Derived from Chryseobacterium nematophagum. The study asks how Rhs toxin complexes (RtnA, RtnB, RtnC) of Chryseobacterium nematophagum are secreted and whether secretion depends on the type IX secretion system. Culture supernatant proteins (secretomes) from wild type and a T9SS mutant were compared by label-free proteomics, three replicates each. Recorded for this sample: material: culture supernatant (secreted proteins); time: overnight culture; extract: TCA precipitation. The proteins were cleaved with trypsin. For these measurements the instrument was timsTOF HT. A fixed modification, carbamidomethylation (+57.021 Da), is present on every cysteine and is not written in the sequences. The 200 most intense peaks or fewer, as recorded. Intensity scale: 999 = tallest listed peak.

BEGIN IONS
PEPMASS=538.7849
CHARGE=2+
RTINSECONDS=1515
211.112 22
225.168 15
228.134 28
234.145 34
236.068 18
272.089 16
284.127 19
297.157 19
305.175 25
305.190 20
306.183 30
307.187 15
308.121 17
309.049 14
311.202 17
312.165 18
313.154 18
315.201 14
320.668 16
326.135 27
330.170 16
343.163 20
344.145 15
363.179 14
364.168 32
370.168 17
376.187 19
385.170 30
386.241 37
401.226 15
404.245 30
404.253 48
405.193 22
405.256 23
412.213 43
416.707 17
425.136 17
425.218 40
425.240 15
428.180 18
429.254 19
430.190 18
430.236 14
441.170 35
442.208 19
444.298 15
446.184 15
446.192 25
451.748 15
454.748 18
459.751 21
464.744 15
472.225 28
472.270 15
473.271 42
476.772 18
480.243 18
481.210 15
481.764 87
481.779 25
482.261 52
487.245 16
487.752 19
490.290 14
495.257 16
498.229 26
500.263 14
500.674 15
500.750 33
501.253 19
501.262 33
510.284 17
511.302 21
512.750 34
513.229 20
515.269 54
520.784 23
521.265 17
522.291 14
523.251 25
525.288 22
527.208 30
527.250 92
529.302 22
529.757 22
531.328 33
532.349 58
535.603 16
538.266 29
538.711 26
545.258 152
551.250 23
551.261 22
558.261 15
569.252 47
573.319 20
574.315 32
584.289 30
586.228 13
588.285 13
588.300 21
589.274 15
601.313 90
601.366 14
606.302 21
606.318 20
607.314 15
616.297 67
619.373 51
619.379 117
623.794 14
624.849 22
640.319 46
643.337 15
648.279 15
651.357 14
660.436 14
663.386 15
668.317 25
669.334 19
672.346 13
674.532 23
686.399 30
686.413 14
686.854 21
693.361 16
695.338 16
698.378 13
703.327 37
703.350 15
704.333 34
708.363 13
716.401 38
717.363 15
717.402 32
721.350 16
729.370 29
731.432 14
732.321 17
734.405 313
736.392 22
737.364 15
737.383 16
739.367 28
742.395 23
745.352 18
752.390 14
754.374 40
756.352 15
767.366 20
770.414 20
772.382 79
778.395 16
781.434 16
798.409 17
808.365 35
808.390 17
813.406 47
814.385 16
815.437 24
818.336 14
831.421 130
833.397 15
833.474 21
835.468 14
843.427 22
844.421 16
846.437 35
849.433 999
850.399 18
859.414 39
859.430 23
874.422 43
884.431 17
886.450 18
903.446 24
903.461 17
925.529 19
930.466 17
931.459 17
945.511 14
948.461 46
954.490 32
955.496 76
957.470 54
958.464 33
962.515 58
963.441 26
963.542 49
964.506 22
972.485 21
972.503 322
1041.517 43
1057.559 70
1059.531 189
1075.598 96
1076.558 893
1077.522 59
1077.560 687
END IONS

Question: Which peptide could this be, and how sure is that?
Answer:
1. NLDDSKVASK - very high, 99%

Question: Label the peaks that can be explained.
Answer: b2-NH3 211.112; b2 228.134; y2 234.145; int(SKV) 315.201; b3-NH3 326.135; b3 343.163; int(LDD) 344.145; y4-H2O 386.241; y4 404.253; y4 13C 405.256; y8-NH3^2 416.707; y8^2 425.218; b4-NH3 441.170; int(DDSK) 446.192; y9^2 481.764; b5-H2O 527.208; y5 532.349; y6-H2O 601.366; y6 619.379; y7-H2O 716.401; y7-H2O 13C 717.402; y7 734.405; b7-H2O 754.374; b7 772.382; y8-H2O 831.421; b8 843.427; y8 849.433; b9 930.466; y9 962.515; precursor 1076.558; precursor 13C 1077.560

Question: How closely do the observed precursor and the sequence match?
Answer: A theoretical m/z of 538.7828 puts the error at +4.0 ppm.